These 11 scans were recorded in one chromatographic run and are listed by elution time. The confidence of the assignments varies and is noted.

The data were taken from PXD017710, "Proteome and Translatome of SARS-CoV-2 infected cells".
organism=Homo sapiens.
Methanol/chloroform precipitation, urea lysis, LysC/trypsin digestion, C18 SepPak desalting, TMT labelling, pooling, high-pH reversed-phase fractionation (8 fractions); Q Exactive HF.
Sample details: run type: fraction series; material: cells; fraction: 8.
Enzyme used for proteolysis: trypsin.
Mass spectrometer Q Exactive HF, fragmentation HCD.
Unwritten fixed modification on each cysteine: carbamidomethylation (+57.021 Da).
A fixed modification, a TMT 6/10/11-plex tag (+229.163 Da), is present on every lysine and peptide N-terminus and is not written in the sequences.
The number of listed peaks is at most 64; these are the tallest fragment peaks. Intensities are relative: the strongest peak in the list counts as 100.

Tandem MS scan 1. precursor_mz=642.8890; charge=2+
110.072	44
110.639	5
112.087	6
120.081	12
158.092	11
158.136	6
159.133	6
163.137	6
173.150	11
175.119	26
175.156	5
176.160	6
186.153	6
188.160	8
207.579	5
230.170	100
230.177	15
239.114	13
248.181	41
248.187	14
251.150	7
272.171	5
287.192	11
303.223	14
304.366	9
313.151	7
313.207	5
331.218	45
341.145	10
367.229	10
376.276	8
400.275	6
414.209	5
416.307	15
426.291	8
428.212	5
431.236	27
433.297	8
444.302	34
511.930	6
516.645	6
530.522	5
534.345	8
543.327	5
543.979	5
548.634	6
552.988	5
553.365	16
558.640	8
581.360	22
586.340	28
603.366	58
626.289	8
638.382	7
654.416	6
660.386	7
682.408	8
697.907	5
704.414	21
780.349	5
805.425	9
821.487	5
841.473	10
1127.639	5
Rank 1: TIHTS[Dehydrated]TGK, 90%
PTMs: dehydration on S5 | Calculated monoisotopic mass: 1283.7603 Da | Error: +2.4 ppm | Explained intensity: 55% | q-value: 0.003 | From protein: Delta(14)-sterol reductase LBR (LBR, Q14739) | Taxon: Homo sapiens | Measured neutral mass: 1283.763 Da
Marked peaks:
  376.276 y1
  433.297 y2
  534.345 y3
  603.366 y4
  704.414 y5
  841.473 y6
  331.218 b1
  444.302 b2
  581.360 b3
  682.408 b4
  586.340 y4-NH3
  426.291 b2-H2O
  303.223 a1
  416.307 a2
  553.365 a3
  654.416 a4
  239.114 int HT
  251.150 int IH
  110.072 H immonium
  230.170 cleaved tag

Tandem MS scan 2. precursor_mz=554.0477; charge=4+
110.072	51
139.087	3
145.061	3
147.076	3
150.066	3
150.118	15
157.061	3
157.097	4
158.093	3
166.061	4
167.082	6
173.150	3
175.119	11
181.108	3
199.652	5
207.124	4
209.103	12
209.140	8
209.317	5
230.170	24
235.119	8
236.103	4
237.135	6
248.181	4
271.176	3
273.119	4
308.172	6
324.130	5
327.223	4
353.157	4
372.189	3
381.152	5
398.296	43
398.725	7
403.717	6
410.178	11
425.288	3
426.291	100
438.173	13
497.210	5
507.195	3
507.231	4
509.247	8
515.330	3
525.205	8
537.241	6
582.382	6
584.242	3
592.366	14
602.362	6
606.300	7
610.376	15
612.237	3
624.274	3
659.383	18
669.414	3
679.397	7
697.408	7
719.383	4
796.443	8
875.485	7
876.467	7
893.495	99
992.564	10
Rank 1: PVPSSSGGDAHVPHGSQVIR, 99%
PTMs: only the fixed ones | Calculated monoisotopic mass: 2212.1552 Da | Error: +2.9 ppm | Explained intensity: 81% | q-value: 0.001 | From protein: Presequence protease, mitochondrial (PITRM1, Q5JRX3) | Taxon: Homo sapiens | Measured neutral mass: 2212.162 Da
Marked peaks:
  175.119 y1
  515.330 y4
  602.362 y5
  659.383 y6
  796.443 y7
  398.725 y7++
  893.495 y8
  992.564 y9
  327.223 b1
  426.291 b2
  610.376 b4
  697.408 b5
  158.093 y1-NH3
  271.176 y2-NH3
  875.485 y8-H2O
  876.467 y8-NH3
  592.366 b4-H2O
  679.397 b5-H2O
  398.296 a2
  582.382 a4
  669.414 a5
  145.061 int SG
  181.108 int AH-CO
  207.124 int PH-CO
  209.103 int AH
  209.140 int HV-CO
  235.119 int PH
  237.135 int HV
  273.119 int GSQ
  308.172 int AHV
  324.130 int DAH
  372.189 int GSQV
  381.152 int GDAH
  410.178 int HGSQ
  507.231 int PHGSQ
  606.300 int PHGSQV
  110.072 H immonium
  230.170 cleaved tag

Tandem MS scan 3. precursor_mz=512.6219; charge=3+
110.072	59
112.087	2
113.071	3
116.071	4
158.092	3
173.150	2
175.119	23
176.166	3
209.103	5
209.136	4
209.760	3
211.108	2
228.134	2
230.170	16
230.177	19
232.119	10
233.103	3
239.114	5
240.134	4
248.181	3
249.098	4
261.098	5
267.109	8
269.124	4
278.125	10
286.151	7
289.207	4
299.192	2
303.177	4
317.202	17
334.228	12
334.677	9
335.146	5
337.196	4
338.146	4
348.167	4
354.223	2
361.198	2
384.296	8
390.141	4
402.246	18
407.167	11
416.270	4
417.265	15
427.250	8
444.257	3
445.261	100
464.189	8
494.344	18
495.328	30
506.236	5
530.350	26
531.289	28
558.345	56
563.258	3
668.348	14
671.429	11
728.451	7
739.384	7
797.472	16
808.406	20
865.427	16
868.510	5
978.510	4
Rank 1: SQLLGS[Dehydrated]AHEVQR, 90%
PTMs: dehydration on S6 | Calculated monoisotopic mass: 1534.8419 Da | Error: +1.3 ppm | Explained intensity: 76% | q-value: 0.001 | From protein: Spectrin alpha chain, non-erythrocytic 1 (SPTAN1, Q13813) | Taxon: Homo sapiens | Measured neutral mass: 1534.844 Da
Marked peaks:
  175.119 y1
  303.177 y2
  402.246 y3
  531.289 y4
  668.348 y5
  334.677 y5++
  739.384 y6
  808.406 y7
  865.427 y8
  978.510 y9
  317.202 b1
  445.261 b2
  558.345 b3
  671.429 b4
  728.451 b5
  797.472 b6
  868.510 b7
  158.092 y1-NH3
  286.151 y2-NH3
  427.250 b2-H2O
  289.207 a1
  417.265 a2
  530.350 a3
  209.103 int AH
  228.134 int VQ
  239.114 int HE-CO
  240.134 int LGS[Dehydrated]
  249.098 int HE-H2O
  267.109 int HE
  278.125 int S[Dehydrated]AH
  335.146 int GS[Dehydrated]AH
  338.146 int AHE
  407.167 int S[Dehydrated]AHE
  110.072 H immonium
  112.087 R-NH3 immonium
  230.170 cleaved tag

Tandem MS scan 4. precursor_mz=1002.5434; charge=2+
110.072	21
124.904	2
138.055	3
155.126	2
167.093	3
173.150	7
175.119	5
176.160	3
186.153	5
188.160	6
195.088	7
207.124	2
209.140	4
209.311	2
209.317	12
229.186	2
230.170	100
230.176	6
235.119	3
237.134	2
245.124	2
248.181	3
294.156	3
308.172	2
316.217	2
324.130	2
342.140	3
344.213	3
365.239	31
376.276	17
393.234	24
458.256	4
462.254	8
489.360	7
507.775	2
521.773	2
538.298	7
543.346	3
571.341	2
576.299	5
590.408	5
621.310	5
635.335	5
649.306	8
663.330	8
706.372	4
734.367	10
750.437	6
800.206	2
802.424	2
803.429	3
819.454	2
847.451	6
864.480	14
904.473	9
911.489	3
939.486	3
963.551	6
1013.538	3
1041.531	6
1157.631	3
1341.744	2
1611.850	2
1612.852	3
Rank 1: YS[Dehydrated]NSALGHVNCTIK, 85% / YSNS[Dehydrated]ALGHVNCTIK, 5%
The site of the modification is ambiguous.
PTMs: dehydration on S2 | Calculated monoisotopic mass: 2003.0664 Da | Error: +2.9 ppm | Explained intensity: 74% | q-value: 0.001 | From protein: Reticulon-4 (RTN4, Q9NQC3) | Taxon: Homo sapiens | Measured neutral mass: 2003.072 Da
Marked peaks (best match):
  376.276 y1
  489.360 y2
  590.408 y3
  750.437 y4
  864.480 y5
  963.551 y6
  1157.631 y8
  1341.744 y10
  1611.850 y13
  393.234 b1
  462.254 b2
  576.299 b3
  663.330 b4
  734.367 b5
  847.451 b6
  904.473 b7
  1041.531 b8
  365.239 a1
  635.335 a4
  706.372 a5
  819.454 a6
  1013.538 a8
  167.093 int GH-CO
  195.088 int GH
  209.140 int HV-CO
  237.134 int HV
  294.156 int GHV
  308.172 int LGH
  342.140 int S[Dehydrated]NSA
  110.072 H immonium
  230.170 cleaved tag
  1612.852 y13 13C

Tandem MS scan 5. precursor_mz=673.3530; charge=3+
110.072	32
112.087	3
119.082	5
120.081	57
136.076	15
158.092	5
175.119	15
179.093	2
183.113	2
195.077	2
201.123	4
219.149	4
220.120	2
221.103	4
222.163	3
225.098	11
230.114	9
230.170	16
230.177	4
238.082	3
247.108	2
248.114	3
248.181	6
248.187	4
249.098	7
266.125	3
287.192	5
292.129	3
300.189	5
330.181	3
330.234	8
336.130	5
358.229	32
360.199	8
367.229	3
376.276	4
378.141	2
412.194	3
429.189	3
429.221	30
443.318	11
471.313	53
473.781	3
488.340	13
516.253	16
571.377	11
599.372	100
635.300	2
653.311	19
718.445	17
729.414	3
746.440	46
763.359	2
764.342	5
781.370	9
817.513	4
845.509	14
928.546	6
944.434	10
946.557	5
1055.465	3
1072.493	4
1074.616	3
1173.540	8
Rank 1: GAIQFVTQYQHSS[Dehydrated]GQR, 90%
PTMs: dehydration on S13 | Calculated monoisotopic mass: 2017.0333 Da | Error: +1.9 ppm | Explained intensity: 87% | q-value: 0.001 | From protein: Protein transport protein Sec23A (SEC23A, Q15436) | Taxon: Homo sapiens | Measured neutral mass: 2017.037 Da
Marked peaks:
  175.119 y1
  360.199 y3
  429.221 y4
  516.253 y5
  653.311 y6
  781.370 y7
  944.434 y8
  1072.493 y9
  1173.540 y10
  287.192 b1
  358.229 b2
  471.313 b3
  599.372 b4
  746.440 b5
  845.509 b6
  946.557 b7
  1074.616 b8
  158.092 y1-NH3
  412.194 y4-NH3
  635.300 y6-H2O
  763.359 y7-H2O
  764.342 y7-NH3
  1055.465 y9-NH3
  729.414 b5-NH3
  928.546 b7-H2O
  330.234 a2
  443.318 a3
  571.377 a4
  718.445 a5
  817.513 a6
  183.113 int VT-H2O
  201.123 int VT
  225.098 int HS
  230.114 int TQ
  266.125 int QH
  292.129 int QY
  429.189 int YQH
  110.072 H immonium
  112.087 R-NH3 immonium
  120.081 F immonium
  136.076 Y immonium
  230.170 cleaved tag

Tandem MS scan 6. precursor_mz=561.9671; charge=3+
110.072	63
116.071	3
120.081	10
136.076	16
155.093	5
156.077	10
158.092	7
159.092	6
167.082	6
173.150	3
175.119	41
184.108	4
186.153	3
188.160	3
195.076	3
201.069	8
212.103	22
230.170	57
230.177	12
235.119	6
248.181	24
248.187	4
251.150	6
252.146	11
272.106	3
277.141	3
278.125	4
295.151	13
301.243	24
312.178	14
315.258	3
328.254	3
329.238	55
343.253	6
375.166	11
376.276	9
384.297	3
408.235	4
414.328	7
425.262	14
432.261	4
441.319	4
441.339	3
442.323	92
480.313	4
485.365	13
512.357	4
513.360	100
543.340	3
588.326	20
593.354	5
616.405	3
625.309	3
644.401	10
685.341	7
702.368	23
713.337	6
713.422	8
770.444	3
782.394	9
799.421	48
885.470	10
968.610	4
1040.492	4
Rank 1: VLAMS[Dehydrated]GDPNYLHR, 80% / VLAMSGD[Dehydrated]PNYLHR, 5%
The site of the modification is ambiguous.
From protein: Serine/threonine-protein phosphatase 2A 65 kDa regulatory subunit A alpha isoform (PPP2R1A, P30153) | Taxon: Homo sapiens | Measured neutral mass: 1682.879 Da
Marked peaks (best match):
  175.119 y1
  312.178 y2
  425.262 y3
  588.326 y4
  702.368 y5
  799.421 y6
  1040.492 y9
  329.238 b1
  442.323 b2
  513.360 b3
  644.401 b4
  713.422 b5
  770.444 b6
  885.470 b7
  158.092 y1-NH3
  295.151 y2-NH3
  408.235 y3-NH3
  685.341 y5-NH3
  782.394 y6-NH3
  301.243 a1
  414.328 a2
  485.365 a3
  616.405 a4
  184.108 int PN-CO
  201.069 int MS[Dehydrated]
  212.103 int PN
  251.150 int LH
  272.106 int AMS[Dehydrated]
  375.166 int PNY
  625.309 int PNYLH
  110.072 H immonium
  136.076 Y immonium
  230.170 cleaved tag

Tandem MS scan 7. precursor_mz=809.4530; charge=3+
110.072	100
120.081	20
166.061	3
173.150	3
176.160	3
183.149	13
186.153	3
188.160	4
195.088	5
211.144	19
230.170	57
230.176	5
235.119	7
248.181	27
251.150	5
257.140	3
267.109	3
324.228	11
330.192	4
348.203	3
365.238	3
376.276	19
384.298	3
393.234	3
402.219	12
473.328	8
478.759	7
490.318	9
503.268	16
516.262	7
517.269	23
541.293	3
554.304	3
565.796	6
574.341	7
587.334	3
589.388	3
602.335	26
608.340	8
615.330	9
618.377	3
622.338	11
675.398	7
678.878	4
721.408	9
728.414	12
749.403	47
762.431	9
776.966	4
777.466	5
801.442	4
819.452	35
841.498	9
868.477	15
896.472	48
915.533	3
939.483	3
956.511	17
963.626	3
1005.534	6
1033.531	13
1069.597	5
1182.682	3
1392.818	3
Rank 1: GDTVFFHPLLIHGSGQNK with an M+1 precursor, 99%
PTMs: only the fixed ones | Calculated monoisotopic mass: 2424.3320 Da | Explained intensity: 81% | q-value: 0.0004 | From protein: Phytanoyl-CoA dioxygenase, peroxisomal (PHYH, O14832) | Taxon: Homo sapiens | Measured neutral mass: 2425.337 Da (M+1 peak)
Marked peaks:
  376.276 y1
  490.318 y2
  618.377 y3
  675.398 y4
  762.431 y5
  819.452 y6
  956.511 y7
  478.759 y7++
  1069.597 y8
  1182.682 y9
  1392.818 y11
  402.219 b2
  503.268 b3
  602.335 b4
  749.403 b5
  896.472 b6
  1033.531 b7
  517.269 b7++
  565.796 b8++
  622.338 b9++
  678.878 b10++
  801.442 y6-H2O
  939.483 y7-NH3
  574.341 a4
  721.408 a5
  868.477 a6
  1005.534 a7
  183.149 int PL-CO
  195.088 int HG
  211.144 int PL
  235.119 int HP
  251.150 int IH
  324.228 int PLL
  348.203 int HPL
  110.072 H immonium
  120.081 F immonium
  230.170 cleaved tag

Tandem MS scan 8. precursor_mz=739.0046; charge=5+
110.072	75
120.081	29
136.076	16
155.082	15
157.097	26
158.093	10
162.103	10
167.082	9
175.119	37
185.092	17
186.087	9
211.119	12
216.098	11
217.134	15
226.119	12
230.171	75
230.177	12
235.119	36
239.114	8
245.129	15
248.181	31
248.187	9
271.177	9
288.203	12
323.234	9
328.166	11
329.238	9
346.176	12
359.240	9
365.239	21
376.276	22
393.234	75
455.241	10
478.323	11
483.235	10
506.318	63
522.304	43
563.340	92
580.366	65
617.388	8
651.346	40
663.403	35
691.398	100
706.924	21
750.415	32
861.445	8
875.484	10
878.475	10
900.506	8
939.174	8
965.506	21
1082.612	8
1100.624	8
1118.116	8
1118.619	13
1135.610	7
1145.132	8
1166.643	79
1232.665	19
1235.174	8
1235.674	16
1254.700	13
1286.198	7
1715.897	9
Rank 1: YLGQPSPFTHPHLLRPGEVTPGLSQVEYALR with an M+2 precursor, 99%
PTMs: only the fixed ones | Calculated monoisotopic mass: 3687.9728 Da | Explained intensity: 83% | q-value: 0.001 | From protein: Xaa-Pro aminopeptidase 3 (XPNPEP3, Q9NQH7) | Taxon: Homo sapiens | Measured neutral mass: 3689.987 Da (M+2 peak)
Marked peaks:
  175.119 y1
  288.203 y2
  359.240 y3
  522.304 y4
  651.346 y5
  750.415 y6
  878.475 y7
  965.506 y8
  1135.610 y10
  1232.665 y11
  1715.897 y16
  1118.116 y20++
  1166.643 y21++
  1235.174 y22++
  393.234 b1
  506.318 b2
  563.340 b3
  691.398 b4
  875.484 b6
  158.093 y1-NH3
  271.177 y2-NH3
  861.445 y7-NH3
  365.239 a1
  478.323 a2
  663.403 a4
  155.082 int PG
  157.097 int PS-CO
  167.082 int PS-H2O
  185.092 int PS
  186.087 int GQ
  211.119 int TH-CO
  216.098 int SQ
  217.134 int PF-CO
  226.119 int QP
  235.119 int HP
  239.114 int TH
  245.129 int PF
  328.166 int PFT-H2O
  346.176 int PFT
  483.235 int PFTH
  617.388 int PHLLR
  110.072 H immonium
  120.081 F immonium
  136.076 Y immonium
  230.171 cleaved tag
  1118.619 y20++ 13C
  1235.674 y22++ 13C

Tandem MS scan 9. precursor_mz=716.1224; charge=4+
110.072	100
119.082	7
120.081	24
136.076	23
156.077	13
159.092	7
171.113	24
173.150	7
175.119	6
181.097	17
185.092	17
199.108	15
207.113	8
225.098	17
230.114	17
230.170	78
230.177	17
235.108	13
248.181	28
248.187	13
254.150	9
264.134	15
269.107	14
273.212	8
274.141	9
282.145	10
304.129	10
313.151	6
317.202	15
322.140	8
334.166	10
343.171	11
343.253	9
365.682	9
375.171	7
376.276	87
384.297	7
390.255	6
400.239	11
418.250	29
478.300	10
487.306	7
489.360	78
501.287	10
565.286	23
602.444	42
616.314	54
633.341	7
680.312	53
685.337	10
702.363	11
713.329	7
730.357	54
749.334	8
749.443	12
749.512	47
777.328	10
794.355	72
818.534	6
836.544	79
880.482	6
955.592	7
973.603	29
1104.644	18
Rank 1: STM[Oxidation]DNPTTTQYASLMHSFILK with an M+1 precursor, 99%
PTMs: oxidation on M3 | Calculated monoisotopic mass: 2859.4552 Da | Explained intensity: 80% | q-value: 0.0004 | From protein: Dynein light chain roadblock-type 1 (DYNLRB1, Q9NP97) | Taxon: Homo sapiens | Measured neutral mass: 2860.460 Da (M+1 peak)
Marked peaks:
  376.276 y1
  489.360 y2
  602.444 y3
  749.512 y4
  836.544 y5
  973.603 y6
  487.306 y6++
  1104.644 y7
  317.202 b1
  418.250 b2
  565.286 b3
  680.312 b4
  794.355 b5
  818.534 y5-H2O
  955.592 y6-H2O
  478.300 y6-H2O++
  400.239 b2-H2O
  501.287 b3-CH4SO
  616.314 b4-CH4SO
  730.357 b5-CH4SO
  777.328 b5-NH3
  390.255 a2
  171.113 int PT-CO
  181.097 int PT-H2O
  199.108 int PT
  207.113 int YA-CO
  225.098 int HS
  230.114 int TQ
  235.108 int YA
  269.107 int MH
  304.129 int YAS-H2O
  313.151 int NPT
  322.140 int YAS
  110.072 H immonium
  120.081 F immonium
  136.076 Y immonium
  230.170 cleaved tag

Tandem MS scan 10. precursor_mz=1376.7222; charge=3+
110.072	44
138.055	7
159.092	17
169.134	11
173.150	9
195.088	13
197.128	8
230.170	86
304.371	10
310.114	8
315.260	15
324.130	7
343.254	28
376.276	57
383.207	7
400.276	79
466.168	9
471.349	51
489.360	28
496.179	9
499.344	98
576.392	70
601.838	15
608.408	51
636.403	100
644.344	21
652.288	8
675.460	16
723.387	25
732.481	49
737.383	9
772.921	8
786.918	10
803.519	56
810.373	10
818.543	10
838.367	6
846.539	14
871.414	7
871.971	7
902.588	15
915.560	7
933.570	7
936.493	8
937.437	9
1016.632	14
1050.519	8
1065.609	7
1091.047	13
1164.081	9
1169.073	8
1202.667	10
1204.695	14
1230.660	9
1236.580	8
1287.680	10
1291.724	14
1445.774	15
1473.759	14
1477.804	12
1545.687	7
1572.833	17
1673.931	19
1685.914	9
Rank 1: LGVHPLSCHGWVLGEHGDSSVPVWSGMNVAGVSLK with an M+1 precursor, 99%
PTMs: only the fixed ones | Calculated monoisotopic mass: 4126.1287 Da | Explained intensity: 88% | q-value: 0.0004 | From protein: L-lactate dehydrogenase A chain (LDHA, P00338) | Taxon: Homo sapiens | Measured neutral mass: 4127.145 Da (M+1 peak)
Marked peaks:
  376.276 y1
  489.360 y2
  576.392 y3
  675.460 y4
  732.481 y5
  803.519 y6
  902.588 y7
  1016.632 y8
  1204.695 y10
  1291.724 y11
  1477.804 y12
  1673.931 y14
  343.254 b1
  400.276 b2
  499.344 b3
  636.403 b4
  846.539 b6
  933.570 b7
  1230.660 b9
  1287.680 b10
  644.344 b10++
  1473.759 b11
  737.383 b11++
  1572.833 b12
  786.918 b12++
  1685.914 b13
  871.971 b14++
  936.493 b15++
  1091.047 b18++
  915.560 b7-H2O
  1169.073 b20-H2O++
  315.260 a1
  471.349 a3
  608.408 a4
  818.543 a6
  1202.667 a9
  1445.774 a11
  169.134 int VP-CO
  195.088 int HG
  197.128 int VP
  310.114 int HGD
  324.130 int GEH
  383.207 int PVW
  652.288 int PLSCHG
  110.072 H immonium
  159.092 W immonium
  230.170 cleaved tag

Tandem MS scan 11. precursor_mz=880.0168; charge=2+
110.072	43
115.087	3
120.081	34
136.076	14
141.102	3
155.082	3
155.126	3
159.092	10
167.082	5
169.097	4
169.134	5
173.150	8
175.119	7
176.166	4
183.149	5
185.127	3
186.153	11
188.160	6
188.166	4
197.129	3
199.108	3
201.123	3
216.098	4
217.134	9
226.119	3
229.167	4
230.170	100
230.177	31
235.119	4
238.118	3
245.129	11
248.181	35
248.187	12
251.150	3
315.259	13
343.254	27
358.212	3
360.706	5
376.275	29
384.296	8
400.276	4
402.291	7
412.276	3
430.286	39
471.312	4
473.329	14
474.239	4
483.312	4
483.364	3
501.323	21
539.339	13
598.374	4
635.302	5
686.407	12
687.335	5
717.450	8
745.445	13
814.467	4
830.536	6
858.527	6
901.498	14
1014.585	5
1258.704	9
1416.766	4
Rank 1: LSAPFISQFYK, 99%
PTMs: only the fixed ones | Calculated monoisotopic mass: 1758.0122 Da | Error: +3.9 ppm | Explained intensity: 63% | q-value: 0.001 | From protein: Adenosine kinase (ADK, P55263) | Taxon: Homo sapiens | Measured neutral mass: 1758.019 Da | Cleavage: one end was not made by the enzyme
Marked peaks:
  376.275 y1
  539.339 y2
  686.407 y3
  814.467 y4
  901.498 y5
  1014.585 y6
  1258.704 y8
  1416.766 y10
  343.254 b1
  430.286 b2
  501.323 b3
  598.374 b4
  745.445 b5
  858.527 b6
  412.276 b2-H2O
  483.312 b3-H2O
  315.259 a1
  402.291 a2
  473.329 a3
  717.450 a5
  830.536 a6
  141.102 int AP-CO
  169.097 int AP
  201.123 int IS
  216.098 int SQ
  217.134 int PF-CO
  245.129 int PF
  358.212 int PFI
  120.081 F immonium
  136.076 Y immonium
  230.170 cleaved tag